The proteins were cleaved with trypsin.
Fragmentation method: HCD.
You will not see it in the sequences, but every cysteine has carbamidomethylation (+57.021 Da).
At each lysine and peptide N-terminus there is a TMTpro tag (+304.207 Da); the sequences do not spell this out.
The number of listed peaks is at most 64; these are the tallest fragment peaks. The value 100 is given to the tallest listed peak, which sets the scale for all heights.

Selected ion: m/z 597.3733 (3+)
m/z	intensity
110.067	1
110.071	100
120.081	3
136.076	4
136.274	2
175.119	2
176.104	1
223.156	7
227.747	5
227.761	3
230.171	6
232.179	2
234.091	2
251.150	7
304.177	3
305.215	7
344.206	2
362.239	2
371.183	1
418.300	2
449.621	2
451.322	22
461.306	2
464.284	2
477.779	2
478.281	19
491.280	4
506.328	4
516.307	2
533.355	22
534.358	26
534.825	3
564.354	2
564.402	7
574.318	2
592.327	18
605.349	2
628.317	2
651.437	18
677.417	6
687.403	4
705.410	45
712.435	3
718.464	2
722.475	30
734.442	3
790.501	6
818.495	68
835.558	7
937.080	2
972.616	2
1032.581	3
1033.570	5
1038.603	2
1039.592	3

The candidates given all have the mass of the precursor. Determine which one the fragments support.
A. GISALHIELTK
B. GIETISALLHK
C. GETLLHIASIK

Choice C (GETLLHIASIK). In terms of matched b and y ions, the counts are 2 for A, 5 for B and 13 for C.

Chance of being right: 99%
Fragment matches:
ion	m/z
immonium H	110.071
b(5)	818.495
b(4)	705.410
y(4)	722.475
y(1)	451.322
b(6)++	478.281
b(3)	592.327
y(3)	651.437
y(2)	564.402
int. LH	251.150
y(5)	835.558
cleaved tag	305.215
int. LH-CO	223.156
a(5)	790.501
a(4)	677.417
b(2)	491.280
b(4)-H2O	687.403
b(7)++	534.825
b(3)-H2O	574.318
y(6)	972.616
b(1)	362.239